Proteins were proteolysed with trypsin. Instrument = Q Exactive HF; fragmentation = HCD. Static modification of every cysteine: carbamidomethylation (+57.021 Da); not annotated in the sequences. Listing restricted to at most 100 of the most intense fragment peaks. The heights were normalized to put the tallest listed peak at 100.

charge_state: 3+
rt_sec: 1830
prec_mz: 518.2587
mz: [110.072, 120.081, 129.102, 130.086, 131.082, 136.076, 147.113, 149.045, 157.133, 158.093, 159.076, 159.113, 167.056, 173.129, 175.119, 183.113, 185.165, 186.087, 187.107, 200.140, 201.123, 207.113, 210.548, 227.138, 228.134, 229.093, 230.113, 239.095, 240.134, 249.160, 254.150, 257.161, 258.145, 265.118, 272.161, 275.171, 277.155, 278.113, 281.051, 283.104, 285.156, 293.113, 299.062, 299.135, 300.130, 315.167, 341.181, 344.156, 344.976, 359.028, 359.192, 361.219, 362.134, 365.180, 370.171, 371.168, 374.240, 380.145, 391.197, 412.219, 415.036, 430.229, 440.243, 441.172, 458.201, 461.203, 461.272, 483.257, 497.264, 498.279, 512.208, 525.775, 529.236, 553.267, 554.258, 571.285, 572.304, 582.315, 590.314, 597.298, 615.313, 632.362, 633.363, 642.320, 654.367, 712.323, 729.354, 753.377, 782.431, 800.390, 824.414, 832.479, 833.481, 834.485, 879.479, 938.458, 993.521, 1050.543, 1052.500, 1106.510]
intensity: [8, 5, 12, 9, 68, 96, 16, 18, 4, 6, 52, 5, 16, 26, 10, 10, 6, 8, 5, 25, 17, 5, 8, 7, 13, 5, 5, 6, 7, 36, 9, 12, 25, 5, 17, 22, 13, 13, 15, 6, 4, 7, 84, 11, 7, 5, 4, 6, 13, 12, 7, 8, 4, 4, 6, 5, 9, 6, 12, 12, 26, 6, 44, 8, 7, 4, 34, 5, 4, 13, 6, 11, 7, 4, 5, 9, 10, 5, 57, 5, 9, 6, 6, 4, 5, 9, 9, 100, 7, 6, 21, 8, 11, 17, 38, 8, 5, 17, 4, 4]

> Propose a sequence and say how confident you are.
SAISAANNAYESVQK [99%]

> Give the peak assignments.
- 147.11: y1
- 275.17: y2
- 374.24: y3
- 461.27: y4
- 590.31: y5
- 753.38: y6
- 824.41: y7
- 938.46: y8
- 1052.50: y9
- 159.08: b2
- 272.16: b3
- 359.19: b4
- 430.23: b5
- 615.31: b7
- 729.35: b8
- 800.39: b9
- 129.10: y1-H2O
- 130.09: y1-NH3
- 257.16: y2-H2O
- 258.15: y2-NH3
- 572.30: y5-H2O
- 1106.51: y10-NH3
- 553.27: y10-H2O++
- 254.15: b3-H2O
- 341.18: b4-H2O
- 412.22: b5-H2O
- 483.26: b6-H2O
- 597.30: b7-H2O
- 712.32: b8-NH3
- 131.08: a2
- 158.09: int AN-CO
- 159.11: int SV-CO
- 173.13: int IS-CO
- 183.11: int IS-H2O
- 186.09: int AN
- 187.11: int SV
- 200.14: int VQ-CO
- 201.12: int IS
- 228.13: int VQ
- 229.09: int NN
- 230.11: int SAA
- 265.12: int YE-CO
- 293.11: int YE
- 300.13: int ANN
- 315.17: int SVQ
- 344.16: int SAAN
- 362.13: int YES-H2O
- 371.17: int AANN
- 380.15: int YES
- 136.08: imm Y

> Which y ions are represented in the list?
y1, y2, y3, y4, y5, y6, y7, y8 and y9.

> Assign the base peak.
At m/z 753.377 the ion is y6, which denotes the last 6 residues (YESVQK), charge 1+.

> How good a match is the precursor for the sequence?
The error is +0.9 ppm, given a calculated m/z of 518.2582.